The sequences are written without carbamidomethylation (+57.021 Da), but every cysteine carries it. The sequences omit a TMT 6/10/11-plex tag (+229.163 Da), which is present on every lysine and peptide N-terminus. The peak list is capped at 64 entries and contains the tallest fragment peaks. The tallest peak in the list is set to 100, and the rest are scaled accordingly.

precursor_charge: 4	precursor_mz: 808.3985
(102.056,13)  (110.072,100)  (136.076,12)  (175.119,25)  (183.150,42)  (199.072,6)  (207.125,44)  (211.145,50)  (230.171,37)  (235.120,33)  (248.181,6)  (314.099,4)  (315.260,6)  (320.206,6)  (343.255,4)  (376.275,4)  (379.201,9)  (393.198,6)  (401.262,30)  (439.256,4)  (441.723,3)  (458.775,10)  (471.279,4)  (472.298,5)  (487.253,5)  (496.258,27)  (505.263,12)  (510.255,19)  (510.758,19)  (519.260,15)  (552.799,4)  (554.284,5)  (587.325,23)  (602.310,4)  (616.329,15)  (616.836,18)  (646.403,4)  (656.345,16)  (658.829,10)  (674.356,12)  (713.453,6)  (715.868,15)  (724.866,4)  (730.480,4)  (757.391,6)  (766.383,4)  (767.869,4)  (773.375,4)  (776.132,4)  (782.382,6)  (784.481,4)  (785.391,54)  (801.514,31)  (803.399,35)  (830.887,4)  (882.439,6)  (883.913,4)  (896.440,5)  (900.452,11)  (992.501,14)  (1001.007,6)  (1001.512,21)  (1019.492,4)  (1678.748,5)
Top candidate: IEDSEPHIPLIDDT[Phospho]DAEDDAPTKR (65%) / IEDS[Phospho]EPHIPLIDDTDAEDDAPTKR (35%)
The site of the modification is ambiguous.
Protein's organism: Mus musculus | Observed mass: 3229.565 Da
Fragment matches (best match): 175.119 y1, 730.480 y4, 801.514 y5, 401.262 y5++, 458.775 y6++, 616.329 y9++, 343.255 b1, 472.298 b2, 587.325 b3, 674.356 b4, 803.399 b5, 900.452 b6, 519.260 b7++, 1019.492 b23+++, 713.453 y4-NH3, 656.345 b4-H2O, 785.391 b5-H2O, 882.439 b6-H2O, 510.255 b7-H2O++, 315.260 a1, 183.150 internal IP-CO, 207.125 internal PH-CO, 211.145 internal IP, 235.120 internal PH, 439.256 internal PLID, 554.284 internal PLIDD, 102.056 immonium E, 110.072 immonium H, 230.171 whole tag, 510.758 b7-H2O++ iso1, 616.836 y9++ iso1

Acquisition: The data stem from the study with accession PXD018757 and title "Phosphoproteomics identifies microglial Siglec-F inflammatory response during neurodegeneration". Sampled organism(s): Mus musculus. Experimental condition: method: TMT labelled, phosphopeptide enrichment, LC-MS/MS. Digestion was done with trypsin. Fragmentation type: HCD.